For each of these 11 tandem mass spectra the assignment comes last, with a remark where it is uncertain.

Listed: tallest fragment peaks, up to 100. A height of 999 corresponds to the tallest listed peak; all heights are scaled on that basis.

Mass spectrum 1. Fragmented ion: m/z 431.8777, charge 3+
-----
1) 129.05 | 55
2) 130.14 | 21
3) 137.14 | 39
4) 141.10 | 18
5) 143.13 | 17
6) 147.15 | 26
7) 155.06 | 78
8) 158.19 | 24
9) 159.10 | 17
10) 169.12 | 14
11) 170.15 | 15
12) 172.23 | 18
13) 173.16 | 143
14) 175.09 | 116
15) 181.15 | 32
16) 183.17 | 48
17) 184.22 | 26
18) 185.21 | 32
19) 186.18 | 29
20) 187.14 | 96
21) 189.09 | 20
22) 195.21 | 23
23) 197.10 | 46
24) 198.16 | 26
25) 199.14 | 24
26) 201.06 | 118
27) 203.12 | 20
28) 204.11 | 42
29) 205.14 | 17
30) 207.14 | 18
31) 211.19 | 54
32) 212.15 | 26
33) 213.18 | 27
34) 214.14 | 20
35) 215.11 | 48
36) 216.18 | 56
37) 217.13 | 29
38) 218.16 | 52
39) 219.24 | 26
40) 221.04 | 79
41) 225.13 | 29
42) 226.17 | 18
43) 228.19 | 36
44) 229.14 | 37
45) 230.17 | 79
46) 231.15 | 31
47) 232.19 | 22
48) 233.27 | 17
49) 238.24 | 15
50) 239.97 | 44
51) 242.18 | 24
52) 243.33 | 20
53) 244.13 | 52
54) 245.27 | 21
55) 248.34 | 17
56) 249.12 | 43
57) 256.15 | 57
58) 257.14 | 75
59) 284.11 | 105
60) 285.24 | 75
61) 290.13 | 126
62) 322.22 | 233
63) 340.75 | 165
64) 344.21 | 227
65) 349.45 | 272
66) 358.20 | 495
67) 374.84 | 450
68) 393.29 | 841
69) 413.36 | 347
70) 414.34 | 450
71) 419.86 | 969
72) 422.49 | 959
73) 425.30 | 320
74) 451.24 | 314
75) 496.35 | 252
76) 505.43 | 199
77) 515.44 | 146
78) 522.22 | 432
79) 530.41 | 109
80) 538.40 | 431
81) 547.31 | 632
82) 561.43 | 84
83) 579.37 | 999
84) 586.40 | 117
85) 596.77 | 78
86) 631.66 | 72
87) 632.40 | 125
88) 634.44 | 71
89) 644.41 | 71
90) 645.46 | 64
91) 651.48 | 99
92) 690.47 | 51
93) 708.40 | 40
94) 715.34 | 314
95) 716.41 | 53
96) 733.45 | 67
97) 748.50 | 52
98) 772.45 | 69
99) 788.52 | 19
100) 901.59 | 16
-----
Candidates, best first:
1. SIRDNEGEAFR (99%)
Calculated monoisotopic mass: 1292.6109 Da
Matched intensity: 40%
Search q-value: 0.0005
Organism: Staphylococcus aureus
Precursor neutral mass: 1292.611 Da
Ion assignments: y5+ (579.37); y3+ (393.29); y9++ (547.31); b6++ (358.20); y4+ (522.22); b6+ (715.34); b8++ (451.24); b6-H2O++ (349.45); y2+ (322.22); a2+ (173.16); y5++ (290.13); b2+ (201.06); b5+ (586.40); y1+ (175.09); b7+ (772.45); b6+ M+1 (716.41); b2-H2O+ (183.17); y6+ (708.40)

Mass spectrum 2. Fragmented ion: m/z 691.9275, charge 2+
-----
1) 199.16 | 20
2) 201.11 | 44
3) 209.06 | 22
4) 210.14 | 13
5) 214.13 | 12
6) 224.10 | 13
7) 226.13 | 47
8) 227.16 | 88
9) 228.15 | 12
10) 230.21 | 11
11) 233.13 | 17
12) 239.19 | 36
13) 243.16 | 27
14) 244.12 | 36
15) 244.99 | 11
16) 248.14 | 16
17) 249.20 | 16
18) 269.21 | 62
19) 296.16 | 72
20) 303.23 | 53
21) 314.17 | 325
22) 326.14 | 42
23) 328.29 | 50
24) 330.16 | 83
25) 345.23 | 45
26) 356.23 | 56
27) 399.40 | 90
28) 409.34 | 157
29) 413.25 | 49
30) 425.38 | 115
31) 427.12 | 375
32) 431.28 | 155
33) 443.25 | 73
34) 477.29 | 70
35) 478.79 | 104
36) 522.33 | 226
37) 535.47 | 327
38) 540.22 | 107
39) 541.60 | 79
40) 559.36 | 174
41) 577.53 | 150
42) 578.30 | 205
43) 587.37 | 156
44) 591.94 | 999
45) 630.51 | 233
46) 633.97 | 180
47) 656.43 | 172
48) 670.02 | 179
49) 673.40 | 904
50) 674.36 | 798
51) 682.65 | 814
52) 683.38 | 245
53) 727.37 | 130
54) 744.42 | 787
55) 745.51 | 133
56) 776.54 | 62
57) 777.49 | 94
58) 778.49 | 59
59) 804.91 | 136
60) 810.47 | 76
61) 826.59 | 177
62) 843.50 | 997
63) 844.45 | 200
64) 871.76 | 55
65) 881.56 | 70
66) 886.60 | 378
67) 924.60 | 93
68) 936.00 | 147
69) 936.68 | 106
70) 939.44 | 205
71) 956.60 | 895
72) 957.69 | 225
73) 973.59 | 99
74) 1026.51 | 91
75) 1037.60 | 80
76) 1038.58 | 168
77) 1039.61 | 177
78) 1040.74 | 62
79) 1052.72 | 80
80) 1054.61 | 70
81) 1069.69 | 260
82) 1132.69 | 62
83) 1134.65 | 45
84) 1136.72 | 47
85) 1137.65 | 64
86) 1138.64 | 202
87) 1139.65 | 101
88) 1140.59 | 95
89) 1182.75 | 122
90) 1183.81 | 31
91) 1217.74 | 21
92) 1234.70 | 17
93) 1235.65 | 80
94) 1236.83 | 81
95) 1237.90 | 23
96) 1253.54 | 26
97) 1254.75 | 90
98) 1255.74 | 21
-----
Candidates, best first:
1. TVLILVNAQQRK (99%)
Calculated monoisotopic mass: 1381.8405 Da
Matched intensity: 53%
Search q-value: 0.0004
Organism: Staphylococcus aureus
Precursor neutral mass: 1381.840 Da
Ion assignments: y10++ (591.94); y7+ (843.50); y8+ (956.60); p-H2O++ (682.65); y6+ (744.42); b4+ (427.12); y9++ (535.47); b3+ (314.17); y9+ (1069.69); y5+ (630.51); b5-H2O+ (522.33); y8+ M+1 (957.69); y7+ M+1 (844.45); y4+ (559.36); b4-H2O+ (409.34); y3+ (431.28); y6+ M+1 (745.51); y6-NH3+ (727.37); y10+ (1182.75); y8++ (478.79); a9+ (924.60); a4+ (399.40); b11+ (1236.83); a10+ or y9-NH3+ (1052.72); b3-H2O+ (296.16); y2+ (303.23); y3-H2O+ (413.25); b2+ (201.11); y10+ M+1 (1183.81); b11+ M+1 (1237.90)

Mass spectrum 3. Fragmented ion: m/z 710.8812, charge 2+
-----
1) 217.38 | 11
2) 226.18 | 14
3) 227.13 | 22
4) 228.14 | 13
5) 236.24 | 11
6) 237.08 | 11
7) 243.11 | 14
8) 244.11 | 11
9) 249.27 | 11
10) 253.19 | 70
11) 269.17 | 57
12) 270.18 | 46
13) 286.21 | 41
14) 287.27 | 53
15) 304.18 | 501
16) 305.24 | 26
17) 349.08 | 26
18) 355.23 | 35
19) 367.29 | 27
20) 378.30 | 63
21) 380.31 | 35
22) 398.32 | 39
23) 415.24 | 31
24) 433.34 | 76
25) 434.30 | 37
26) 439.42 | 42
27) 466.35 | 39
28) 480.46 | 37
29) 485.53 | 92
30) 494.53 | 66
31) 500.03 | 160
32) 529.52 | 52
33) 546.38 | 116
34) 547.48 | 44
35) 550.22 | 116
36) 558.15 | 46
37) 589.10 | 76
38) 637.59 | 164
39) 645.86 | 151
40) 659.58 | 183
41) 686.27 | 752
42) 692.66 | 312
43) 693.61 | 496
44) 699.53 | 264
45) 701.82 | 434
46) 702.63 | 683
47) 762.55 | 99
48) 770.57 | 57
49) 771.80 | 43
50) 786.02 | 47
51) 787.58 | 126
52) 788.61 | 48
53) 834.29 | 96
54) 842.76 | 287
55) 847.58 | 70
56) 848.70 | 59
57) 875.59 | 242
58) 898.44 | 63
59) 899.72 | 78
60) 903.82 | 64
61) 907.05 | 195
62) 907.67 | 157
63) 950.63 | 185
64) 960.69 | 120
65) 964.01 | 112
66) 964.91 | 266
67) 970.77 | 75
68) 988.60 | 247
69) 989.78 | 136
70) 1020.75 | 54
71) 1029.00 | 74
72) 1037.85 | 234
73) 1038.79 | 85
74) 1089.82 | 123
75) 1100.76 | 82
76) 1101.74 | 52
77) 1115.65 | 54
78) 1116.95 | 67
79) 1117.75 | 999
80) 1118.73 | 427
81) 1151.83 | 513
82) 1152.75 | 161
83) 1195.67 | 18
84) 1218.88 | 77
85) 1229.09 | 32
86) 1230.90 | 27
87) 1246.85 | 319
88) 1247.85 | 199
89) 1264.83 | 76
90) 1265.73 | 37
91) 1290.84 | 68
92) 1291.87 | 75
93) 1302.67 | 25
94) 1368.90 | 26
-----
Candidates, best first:
1. IRNSYQLIEER (99%)
Calculated monoisotopic mass: 1419.7470 Da
Matched intensity: 52%
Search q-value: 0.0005
Organism: Staphylococcus aureus
Precursor neutral mass: 1419.748 Da
Ion assignments: b9+ (1117.75); y9+ (1151.83); y2+ (304.18); p-H2O++ (701.82); b9+ M+1 (1118.73); b10+ (1246.85); b8+ (988.60); b7+ (875.59); y8+ (1037.85); b10+ M+1 (1247.85); y7+ (950.63); y5+ (659.58); y9+ M+1 (1152.75); b8+ M+1 (989.78); y6+ (787.58); a9+ (1089.82); a8+ (960.69); y4+ (546.38); b6+ (762.55); y8+ M+1 (1038.79); b9-NH3+ (1100.76); a10+ (1218.88); y3+ (433.34); b8-H2O+ (970.77); b2-NH3+ (253.19); a7+ (847.58); y10-NH3+ (1290.84); y6-NH3+ (770.57); y8-NH3+ (1020.75); y2-NH3+ (287.27); b9-NH3+ M+1 (1101.74); y4-NH3+ (529.52); y6+ M+1 (788.61); y4+ M+1 (547.48); y2-H2O+ (286.21); y3-H2O+ (415.24); b3-NH3+ (367.29)

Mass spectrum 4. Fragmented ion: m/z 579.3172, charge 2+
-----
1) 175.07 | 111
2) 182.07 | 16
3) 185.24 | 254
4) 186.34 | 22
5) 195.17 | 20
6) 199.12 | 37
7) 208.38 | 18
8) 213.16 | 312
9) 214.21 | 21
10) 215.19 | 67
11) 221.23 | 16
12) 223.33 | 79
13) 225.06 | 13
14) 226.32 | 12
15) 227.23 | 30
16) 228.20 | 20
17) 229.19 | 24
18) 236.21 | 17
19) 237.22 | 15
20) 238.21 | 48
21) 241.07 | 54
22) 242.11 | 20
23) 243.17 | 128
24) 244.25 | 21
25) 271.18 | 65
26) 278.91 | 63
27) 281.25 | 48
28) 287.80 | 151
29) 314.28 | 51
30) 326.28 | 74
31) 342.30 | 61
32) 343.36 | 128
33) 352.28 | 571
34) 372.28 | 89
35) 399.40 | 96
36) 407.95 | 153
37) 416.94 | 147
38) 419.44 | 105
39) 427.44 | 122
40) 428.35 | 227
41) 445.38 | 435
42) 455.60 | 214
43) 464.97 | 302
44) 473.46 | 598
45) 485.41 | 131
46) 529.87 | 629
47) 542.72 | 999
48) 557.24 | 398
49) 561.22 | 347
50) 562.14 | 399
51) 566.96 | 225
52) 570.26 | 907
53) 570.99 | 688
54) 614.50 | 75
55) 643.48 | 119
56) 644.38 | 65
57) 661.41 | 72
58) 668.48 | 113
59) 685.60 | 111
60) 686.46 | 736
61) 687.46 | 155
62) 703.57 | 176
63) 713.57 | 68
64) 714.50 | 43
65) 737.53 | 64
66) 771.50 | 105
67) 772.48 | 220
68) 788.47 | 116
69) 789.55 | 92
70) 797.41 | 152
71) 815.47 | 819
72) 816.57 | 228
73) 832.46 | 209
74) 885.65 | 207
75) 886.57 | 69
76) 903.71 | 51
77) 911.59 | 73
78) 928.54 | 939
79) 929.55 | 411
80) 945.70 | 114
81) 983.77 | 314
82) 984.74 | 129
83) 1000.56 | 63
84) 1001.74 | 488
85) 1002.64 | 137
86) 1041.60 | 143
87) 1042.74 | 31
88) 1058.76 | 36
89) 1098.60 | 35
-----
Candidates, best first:
1. VLLEEENRR (50%)
2. VILEEENRR (50%)
Precursor neutral mass: 1156.620 Da
Ion assignments (best match): p-H2O++ (570.26); y8++ (529.87); y7++ (473.46); y5++ (352.28); y3+ (445.38); b8+ (983.77); b2+ (213.16); a2+ (185.24); y3-NH3+ (428.35); b4+ (455.60); y6+ (832.46); y5+ (703.57); y6-H2O++ (407.95); y4++ (287.80); y6++ (416.94); y8-NH3+ (1041.60); b8+ M+1 (984.74); y3-H2O+ or a4+ (427.44); y7+ (945.70); y1+ (175.07); b3+ (326.28); b6+ (713.57); y2-NH3+ (314.28); y8+ (1058.76); y8-NH3+ M+1 (1042.74); b2-H2O+ (195.17)

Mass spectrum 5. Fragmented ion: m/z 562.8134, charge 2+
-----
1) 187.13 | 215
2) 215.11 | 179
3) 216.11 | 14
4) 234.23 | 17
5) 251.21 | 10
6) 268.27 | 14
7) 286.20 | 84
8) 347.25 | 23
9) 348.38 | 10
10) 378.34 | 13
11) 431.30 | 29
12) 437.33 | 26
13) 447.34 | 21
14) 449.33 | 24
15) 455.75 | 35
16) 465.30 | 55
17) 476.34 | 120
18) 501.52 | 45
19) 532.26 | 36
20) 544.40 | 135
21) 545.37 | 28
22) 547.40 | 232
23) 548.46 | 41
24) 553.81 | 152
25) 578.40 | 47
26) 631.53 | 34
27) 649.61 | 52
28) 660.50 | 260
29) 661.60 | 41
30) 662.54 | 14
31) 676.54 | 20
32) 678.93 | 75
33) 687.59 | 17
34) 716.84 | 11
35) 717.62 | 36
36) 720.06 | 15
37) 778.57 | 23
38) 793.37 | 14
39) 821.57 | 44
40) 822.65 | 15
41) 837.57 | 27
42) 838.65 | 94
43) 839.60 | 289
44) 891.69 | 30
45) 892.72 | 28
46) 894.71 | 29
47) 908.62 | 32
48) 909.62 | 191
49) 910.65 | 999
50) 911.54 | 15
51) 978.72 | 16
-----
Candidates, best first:
1. FVTTVTELSK (90%)
Calculated monoisotopic mass: 1123.6125 Da
Matched intensity: 13%
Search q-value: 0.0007
Precursor neutral mass: 1123.612 Da
Ion assignments: p-H2O++ (553.81); y4+ (476.34); b6+ (649.61); b6-H2O+ (631.53); b8+ (891.69); b4-H2O+ (431.30); b4+ (449.33); b7+ (778.57); y3+ (347.25); y6+ (676.54); y2+ (234.23)

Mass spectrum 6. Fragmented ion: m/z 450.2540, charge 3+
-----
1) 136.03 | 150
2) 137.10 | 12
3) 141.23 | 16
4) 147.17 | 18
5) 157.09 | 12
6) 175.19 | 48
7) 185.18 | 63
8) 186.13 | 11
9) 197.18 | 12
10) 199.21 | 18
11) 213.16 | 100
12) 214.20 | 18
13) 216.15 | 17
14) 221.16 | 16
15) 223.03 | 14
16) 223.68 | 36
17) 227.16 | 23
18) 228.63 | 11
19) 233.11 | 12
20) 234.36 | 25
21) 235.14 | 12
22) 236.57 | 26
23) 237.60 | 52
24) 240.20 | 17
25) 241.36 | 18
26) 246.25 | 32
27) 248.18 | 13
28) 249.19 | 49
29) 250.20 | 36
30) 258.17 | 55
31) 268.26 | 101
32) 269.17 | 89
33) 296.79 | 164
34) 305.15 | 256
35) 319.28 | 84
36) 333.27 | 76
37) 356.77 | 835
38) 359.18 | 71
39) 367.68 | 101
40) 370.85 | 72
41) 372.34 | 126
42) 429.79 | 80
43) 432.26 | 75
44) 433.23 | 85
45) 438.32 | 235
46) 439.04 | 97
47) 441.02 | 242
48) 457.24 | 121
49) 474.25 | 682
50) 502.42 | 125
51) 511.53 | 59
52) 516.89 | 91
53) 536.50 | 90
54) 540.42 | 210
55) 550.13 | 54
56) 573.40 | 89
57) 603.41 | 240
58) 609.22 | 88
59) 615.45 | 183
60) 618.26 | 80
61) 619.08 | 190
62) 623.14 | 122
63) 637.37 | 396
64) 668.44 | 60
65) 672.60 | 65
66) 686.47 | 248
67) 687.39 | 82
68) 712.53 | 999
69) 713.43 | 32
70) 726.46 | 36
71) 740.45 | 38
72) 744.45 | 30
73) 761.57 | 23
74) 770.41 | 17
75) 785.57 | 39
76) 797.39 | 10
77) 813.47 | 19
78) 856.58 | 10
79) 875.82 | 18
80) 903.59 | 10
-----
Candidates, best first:
1. KGSSNYPIEILK (99%)
Calculated monoisotopic mass: 1347.7398 Da
Matched intensity: 50%
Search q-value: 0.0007
Organism: Staphylococcus aureus
Precursor neutral mass: 1347.740 Da
Ion assignments: y6+ (712.53); y6++ (356.77); b5+ (474.25); b6+ (637.37); y7++ (438.32); y5+ (615.45); immonium Y (136.03); y4+ (502.42); b5-NH3+ (457.24); b7++ (367.68); b10-H2O++ (536.50); y10-H2O++ (573.40); b6++ (319.28); y6+ M+1 (713.43)

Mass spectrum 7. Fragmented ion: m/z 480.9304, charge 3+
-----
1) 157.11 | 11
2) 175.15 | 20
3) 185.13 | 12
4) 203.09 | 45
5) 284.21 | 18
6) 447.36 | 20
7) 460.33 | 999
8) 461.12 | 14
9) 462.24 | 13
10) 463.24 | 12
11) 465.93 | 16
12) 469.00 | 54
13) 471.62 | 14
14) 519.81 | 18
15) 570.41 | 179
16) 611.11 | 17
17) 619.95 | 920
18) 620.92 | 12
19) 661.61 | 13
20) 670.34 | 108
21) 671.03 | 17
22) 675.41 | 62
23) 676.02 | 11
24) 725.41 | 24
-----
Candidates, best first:
1. TTVTSLIGDMFKK (90%)
Calculated monoisotopic mass: 1439.7694 Da
Matched intensity: 50%
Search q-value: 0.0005
Organism: Staphylococcus aureus
Precursor neutral mass: 1439.769 Da
Ion assignments: y11++ (619.95); y10++ (570.41); y12++ (670.34); b2+ (203.09); y6+ (725.41); y12+++ (447.36); a2+ (175.15)

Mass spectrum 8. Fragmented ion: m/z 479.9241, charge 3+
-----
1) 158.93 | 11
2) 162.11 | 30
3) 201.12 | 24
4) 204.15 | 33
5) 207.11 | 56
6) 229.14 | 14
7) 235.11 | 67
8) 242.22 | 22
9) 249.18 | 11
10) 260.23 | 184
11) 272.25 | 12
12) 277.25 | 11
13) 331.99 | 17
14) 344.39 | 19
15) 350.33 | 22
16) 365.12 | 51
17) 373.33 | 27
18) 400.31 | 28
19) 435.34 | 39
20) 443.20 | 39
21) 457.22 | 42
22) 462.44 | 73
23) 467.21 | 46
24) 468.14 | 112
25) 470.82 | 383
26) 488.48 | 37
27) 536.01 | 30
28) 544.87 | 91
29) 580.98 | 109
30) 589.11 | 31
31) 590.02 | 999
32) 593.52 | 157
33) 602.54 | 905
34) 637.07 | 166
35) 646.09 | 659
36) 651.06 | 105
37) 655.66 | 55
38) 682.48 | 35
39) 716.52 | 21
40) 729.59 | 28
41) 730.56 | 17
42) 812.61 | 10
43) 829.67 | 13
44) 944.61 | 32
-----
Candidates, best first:
1. FSDITENKKDIK (99%)
Calculated monoisotopic mass: 1436.7511 Da
Matched intensity: 74%
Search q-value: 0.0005
Organism: Staphylococcus aureus
Precursor neutral mass: 1436.750 Da
Ion assignments: b10++ (590.02); y10++ (602.54); y11++ (646.09); y2+ (260.23); y11-H2O++ (637.07); y10-H2O++ (593.52); b8++ (468.14); b10-H2O++ (580.98); y9++ (544.87); b2+ (235.11); a2+ (207.11); y8++ (488.48); y6++ (373.33); y2-H2O+ (242.22); b3+ (350.33)

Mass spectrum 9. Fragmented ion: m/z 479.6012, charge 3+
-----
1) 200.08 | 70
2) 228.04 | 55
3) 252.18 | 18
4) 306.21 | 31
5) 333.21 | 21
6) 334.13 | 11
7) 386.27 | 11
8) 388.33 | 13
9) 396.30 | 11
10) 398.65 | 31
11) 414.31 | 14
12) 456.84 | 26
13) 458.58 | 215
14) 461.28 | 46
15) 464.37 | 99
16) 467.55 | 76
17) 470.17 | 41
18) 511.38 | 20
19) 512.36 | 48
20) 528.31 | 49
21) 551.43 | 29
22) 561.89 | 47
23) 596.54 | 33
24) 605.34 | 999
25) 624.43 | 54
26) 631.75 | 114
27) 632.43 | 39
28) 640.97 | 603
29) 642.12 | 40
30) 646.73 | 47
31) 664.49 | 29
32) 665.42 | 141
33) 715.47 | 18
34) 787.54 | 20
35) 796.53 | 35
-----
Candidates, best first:
1. KVGEHLYTYKAK (90%)
Calculated monoisotopic mass: 1435.7823 Da
Matched intensity: 36%
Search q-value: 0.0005
Organism: Staphylococcus aureus
Precursor neutral mass: 1435.782 Da
Ion assignments: y10++ (605.34); y8++ (512.36); b5+ (551.43); b6+ (664.49); b4+ (414.31)

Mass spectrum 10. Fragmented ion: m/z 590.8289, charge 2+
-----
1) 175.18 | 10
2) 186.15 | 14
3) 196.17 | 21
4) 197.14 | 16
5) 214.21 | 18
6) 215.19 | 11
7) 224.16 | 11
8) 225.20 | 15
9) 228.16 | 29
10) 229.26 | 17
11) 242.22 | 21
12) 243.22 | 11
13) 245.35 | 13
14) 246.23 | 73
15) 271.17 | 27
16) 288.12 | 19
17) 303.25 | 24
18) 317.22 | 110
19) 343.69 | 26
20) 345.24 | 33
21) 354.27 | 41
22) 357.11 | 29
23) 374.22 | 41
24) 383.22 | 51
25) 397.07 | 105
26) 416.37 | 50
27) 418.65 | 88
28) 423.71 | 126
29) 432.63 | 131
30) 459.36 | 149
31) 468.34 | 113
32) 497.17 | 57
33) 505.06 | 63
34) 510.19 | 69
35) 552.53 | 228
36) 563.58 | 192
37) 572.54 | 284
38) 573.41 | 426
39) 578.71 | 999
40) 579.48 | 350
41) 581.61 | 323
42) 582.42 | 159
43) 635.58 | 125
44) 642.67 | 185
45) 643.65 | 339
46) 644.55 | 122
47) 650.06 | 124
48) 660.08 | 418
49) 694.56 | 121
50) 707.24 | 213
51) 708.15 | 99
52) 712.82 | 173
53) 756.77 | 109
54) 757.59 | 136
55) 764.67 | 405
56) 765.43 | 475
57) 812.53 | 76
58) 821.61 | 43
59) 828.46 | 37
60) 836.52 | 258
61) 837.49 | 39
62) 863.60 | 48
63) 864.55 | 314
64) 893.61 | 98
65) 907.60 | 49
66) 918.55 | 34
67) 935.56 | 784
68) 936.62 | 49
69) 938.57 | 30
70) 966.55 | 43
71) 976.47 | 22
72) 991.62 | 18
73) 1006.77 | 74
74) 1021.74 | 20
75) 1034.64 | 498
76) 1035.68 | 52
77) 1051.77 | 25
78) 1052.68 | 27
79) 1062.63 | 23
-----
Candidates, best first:
1. MRGTFTAVAVK (99%)
Calculated monoisotopic mass: 1179.6434 Da
Matched intensity: 33%
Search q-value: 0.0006
Organism: Staphylococcus aureus
Precursor neutral mass: 1179.643 Da
Ion assignments: b9+ (935.56); b10+ (1034.64); b7+ (765.43); p-H2O++ (581.61); b8+ (864.55); y8+ (836.52); b9++ (468.34); a3+ or y3+ (317.22); y9+ (893.61); y2+ (246.23); b10+ M+1 (1035.68); y4+ (416.37); a9+ (907.60); b9+ M+1 (936.62); y8+ M+1 (837.49); b9-NH3+ (918.55); b3+ (345.24); y2-H2O+ (228.16); b2-NH3+ (271.17)

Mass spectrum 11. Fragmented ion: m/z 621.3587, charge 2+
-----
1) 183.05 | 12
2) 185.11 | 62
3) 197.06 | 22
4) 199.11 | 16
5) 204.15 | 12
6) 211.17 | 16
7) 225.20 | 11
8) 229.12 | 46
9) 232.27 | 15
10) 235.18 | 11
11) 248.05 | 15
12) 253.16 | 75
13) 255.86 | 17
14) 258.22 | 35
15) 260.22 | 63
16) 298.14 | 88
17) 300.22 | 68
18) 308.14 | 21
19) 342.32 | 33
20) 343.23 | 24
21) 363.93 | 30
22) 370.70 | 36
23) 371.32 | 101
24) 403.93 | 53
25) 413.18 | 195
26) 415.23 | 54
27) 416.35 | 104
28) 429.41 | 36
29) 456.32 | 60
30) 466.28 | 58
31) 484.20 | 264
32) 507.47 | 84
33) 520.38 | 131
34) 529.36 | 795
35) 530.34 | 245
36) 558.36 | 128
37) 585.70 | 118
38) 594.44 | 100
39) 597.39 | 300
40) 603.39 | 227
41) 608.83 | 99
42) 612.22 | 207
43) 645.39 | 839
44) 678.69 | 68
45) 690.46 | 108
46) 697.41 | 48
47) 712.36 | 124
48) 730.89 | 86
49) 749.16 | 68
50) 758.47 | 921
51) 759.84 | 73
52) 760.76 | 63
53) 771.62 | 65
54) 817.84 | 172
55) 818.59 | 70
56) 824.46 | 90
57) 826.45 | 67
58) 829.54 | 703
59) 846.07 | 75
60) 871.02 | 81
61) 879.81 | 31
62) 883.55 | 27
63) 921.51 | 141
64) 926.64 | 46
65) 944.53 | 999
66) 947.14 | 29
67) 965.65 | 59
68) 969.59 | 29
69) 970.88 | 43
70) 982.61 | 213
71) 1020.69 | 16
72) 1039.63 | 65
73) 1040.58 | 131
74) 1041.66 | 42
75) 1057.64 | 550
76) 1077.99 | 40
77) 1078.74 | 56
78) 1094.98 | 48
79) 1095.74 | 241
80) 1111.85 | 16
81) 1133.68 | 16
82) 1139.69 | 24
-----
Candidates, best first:
1. ALLDALDNGVIK (99%)
Calculated monoisotopic mass: 1240.7027 Da
Matched intensity: 71%
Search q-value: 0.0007
Organism: Staphylococcus aureus
Precursor neutral mass: 1240.703 Da
Ion assignments: y9+ (944.53); y7+ (758.47); y6+ (645.39); y10++ (529.36); y8+ (829.54); y10+ (1057.64); b6+ (597.39); b5+ (484.20); y5+ (530.34); b11+ (1095.74); b10+ (982.61); p-H2O++ (612.22); b4+ (413.18); y10-H2O++ (520.38); y10-NH3+ (1040.58); b7+ (712.36); y4+ (416.35); b3+ (298.14); b8+ (826.45); y10-H2O+ (1039.63); y2+ (260.22); b2+ (185.11); a5+ (456.32); b5-H2O+ (466.28); y8++ (415.23); y10-NH3+ M+1 (1041.66); y3-NH3+ (342.32); b9+ (883.55)

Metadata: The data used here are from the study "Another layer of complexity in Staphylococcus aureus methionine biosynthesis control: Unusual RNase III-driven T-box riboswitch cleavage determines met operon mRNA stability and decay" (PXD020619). This sample is of Staphylococcus aureus subsp. aureus str. Newman origin. Protein cleavage by trypsin. Fragments were measured at unit resolution, so match them within 0.5 m/z.